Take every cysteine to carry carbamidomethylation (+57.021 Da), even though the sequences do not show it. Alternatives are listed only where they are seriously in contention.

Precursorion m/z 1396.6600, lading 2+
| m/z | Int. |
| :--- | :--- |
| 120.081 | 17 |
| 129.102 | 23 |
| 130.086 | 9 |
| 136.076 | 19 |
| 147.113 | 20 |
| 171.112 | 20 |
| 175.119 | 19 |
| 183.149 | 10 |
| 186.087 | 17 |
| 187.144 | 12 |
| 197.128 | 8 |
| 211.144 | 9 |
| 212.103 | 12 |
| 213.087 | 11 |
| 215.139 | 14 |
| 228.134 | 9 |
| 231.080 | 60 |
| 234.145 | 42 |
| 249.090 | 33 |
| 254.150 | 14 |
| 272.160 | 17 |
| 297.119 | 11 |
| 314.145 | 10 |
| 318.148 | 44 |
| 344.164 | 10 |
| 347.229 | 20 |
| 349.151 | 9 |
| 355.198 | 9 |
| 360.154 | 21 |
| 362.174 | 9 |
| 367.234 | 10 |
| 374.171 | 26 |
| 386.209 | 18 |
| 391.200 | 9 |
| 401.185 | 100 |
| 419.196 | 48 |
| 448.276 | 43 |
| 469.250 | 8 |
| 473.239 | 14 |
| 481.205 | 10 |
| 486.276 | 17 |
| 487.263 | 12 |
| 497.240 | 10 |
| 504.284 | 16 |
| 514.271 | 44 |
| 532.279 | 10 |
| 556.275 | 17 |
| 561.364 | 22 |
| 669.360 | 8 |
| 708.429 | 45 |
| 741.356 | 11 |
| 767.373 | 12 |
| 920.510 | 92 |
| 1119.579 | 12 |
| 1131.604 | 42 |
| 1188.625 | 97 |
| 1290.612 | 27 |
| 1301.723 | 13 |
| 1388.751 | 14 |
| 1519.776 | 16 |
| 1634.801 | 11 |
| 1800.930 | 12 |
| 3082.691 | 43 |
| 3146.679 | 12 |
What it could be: {"GLM(ox)TIGQYDYDMSLGPNPDFLTLSK": "99%"}
PTMs: oxidation on M3 | Molecular formula: C124H190N28O41S2 | Calculated mass: 2791.3085 Da | Error: -1.1 ppm | Intensity explained: 76% | Bond coverage: 16 of 24 | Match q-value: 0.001 | Source protein: Pyridoxal phosphate homeostasis protein (LOC118270756, A0A2H1WHM4) | Measured neutral mass: 2791.305 Da | Order not fixed by the main ion series: G1-L2, G6-Y10, S13-L14, P16-N17, P18-D19
Peak assignments: 120.081 is immonium F, 129.102 is y1-H2O, 130.086 is y1-NH3, 136.076 is immonium Y, 147.113 is y1, 171.112 is b2, 186.087 is internal GQ, 187.144 is internal TI-CO, 197.128 is internal TI-H2O, 212.103 is internal PN, 213.087 is internal PD, 215.139 is internal TI, 231.080 is internal M(ox)T-H2O, 234.145 is y2, 249.090 is internal M(ox)T, 254.150 is b3-CH4SO, 272.160 is internal TIG, 318.148 is b3, 344.164 is internal LM(ox)T-H2O, 347.229 is y3, 349.151 is internal GQY, 355.198 is b4-CH4SO, 360.154 is internal PDF, 362.174 is internal LM(ox)T, 391.200 is a4, 401.185 is b4-H2O, 419.196 is b4, 448.276 is y4, 473.239 is internal PDFL, 504.284 is a5, 514.271 is b5-H2O, 532.279 is b5, 561.364 is y5, 708.429 is y6, 920.510 is y8, 1131.604 is y10, 1188.625 is y11, 1388.751 is y13, 1519.776 is y14, 1634.801 is y15

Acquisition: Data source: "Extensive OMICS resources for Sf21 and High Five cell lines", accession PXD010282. The study's record names Spodoptera frugiperda and Trichoplusia ni. Experimental condition: strain: Sf21; material: cells; extract: tryptic peptides, high pH reversed-phase prefractionated; method: MaxQuant Andromeda peak list, HCD FTMS. Proteins were proteolysed with trypsin. Charge deconvolution was applied to those fragments whose charge was readable.